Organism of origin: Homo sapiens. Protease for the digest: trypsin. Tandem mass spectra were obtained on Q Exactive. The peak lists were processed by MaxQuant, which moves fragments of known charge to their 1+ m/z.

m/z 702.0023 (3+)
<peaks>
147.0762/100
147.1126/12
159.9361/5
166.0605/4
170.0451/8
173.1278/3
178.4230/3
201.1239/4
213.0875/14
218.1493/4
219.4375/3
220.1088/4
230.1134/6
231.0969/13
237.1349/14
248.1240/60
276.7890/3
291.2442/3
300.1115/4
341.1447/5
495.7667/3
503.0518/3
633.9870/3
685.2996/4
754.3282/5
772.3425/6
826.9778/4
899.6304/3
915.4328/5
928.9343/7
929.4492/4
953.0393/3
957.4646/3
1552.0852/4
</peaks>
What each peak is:
mz,ion
147.0762,y1
173.1278,internal SI-CO
201.1239,internal SI
230.1134,y2-H2O
231.0969,y2-NH3
248.1240,y2
300.1115,b2
685.2996,b6
754.3282,b7-H2O
772.3425,b7
928.9343,b17++
Ranking: {"C[+39.9949]RGQSISVTSIRPC[+57.0215]AAETQ": 0.40}